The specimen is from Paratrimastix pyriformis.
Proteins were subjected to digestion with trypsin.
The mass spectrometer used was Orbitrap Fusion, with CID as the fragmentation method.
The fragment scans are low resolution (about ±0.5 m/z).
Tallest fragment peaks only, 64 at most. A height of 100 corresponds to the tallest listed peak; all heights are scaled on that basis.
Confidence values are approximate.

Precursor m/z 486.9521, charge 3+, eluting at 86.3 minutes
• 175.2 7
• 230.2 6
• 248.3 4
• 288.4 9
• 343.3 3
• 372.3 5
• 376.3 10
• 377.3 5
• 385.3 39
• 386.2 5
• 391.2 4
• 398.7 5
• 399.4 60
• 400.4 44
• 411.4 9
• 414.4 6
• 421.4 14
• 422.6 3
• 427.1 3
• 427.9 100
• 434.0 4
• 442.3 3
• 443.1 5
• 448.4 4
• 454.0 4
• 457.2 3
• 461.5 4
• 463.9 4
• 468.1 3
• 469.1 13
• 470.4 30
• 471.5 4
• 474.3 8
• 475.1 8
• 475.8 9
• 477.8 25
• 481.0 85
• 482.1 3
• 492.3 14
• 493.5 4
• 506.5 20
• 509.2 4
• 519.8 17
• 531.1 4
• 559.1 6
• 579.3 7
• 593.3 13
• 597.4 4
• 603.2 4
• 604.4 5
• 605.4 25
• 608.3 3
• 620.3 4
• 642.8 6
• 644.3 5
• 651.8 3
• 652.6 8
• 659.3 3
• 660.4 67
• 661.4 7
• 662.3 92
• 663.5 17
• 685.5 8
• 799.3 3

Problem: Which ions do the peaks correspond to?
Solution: 175.2 y1, 421.4 y3, 492.3 y4, 605.4 y5, 662.3 y6, 343.3 b1, 506.5 b2, 660.4 b4, 399.4 b5²⁺, 427.9 b6²⁺, 519.8 b8²⁺, 593.3 b9²⁺, 474.3 y4-H2O, 481.0 parent-H2O³⁺, 422.6 y3 M+1, 493.5 y4 M+1, 661.4 b4 M+1

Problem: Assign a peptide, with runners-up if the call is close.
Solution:
1. [+229.1629]-IYPGHGIAFVR: 0.99